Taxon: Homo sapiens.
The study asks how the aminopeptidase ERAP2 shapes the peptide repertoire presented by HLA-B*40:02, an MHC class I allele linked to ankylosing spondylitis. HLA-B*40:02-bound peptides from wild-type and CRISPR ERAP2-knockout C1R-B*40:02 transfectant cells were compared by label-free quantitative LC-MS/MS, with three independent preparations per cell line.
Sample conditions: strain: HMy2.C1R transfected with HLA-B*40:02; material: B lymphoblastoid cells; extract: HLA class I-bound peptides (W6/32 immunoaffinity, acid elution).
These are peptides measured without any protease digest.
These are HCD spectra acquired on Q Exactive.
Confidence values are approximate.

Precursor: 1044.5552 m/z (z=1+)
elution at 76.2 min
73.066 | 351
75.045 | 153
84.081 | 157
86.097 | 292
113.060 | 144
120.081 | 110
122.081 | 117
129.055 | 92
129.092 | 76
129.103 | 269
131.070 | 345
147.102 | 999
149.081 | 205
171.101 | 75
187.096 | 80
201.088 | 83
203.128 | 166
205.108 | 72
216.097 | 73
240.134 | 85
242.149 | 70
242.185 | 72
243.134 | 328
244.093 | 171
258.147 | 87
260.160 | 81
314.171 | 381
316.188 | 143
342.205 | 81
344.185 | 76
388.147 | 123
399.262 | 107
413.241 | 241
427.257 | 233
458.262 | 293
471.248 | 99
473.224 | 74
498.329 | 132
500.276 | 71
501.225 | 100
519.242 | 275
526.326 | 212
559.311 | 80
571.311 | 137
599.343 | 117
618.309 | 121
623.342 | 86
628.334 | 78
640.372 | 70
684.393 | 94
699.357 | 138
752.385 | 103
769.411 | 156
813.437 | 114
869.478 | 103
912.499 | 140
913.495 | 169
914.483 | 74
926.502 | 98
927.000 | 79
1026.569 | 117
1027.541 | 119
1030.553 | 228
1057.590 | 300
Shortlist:
* LEALVNEGSL (0.99)
Modified residues: none
Backbone bonds with an ion: 6 of 9
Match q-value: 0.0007
Species: Homo sapiens
Neutral mass: 1043.548 Da
Residues whose order the peaks leave open: L1-E2, G8-L10
What each peak is: [(86.097, "L/I immonium"), (243.134, "b2+"), (258.147, "y3-H2O+"), (314.171, "b3+"), (388.147, "int. NEGS"), (399.262, "a4+"), (413.241, "int. EALV"), (427.257, "b4+"), (498.329, "a5+"), (519.242, "y5+"), (526.326, "b5+"), (618.309, "y6+"), (623.342, "b6-NH3+"), (640.372, "b6+"), (752.385, "b7-NH3+"), (769.411, "b7+"), (1027.541, "prec-NH3+")]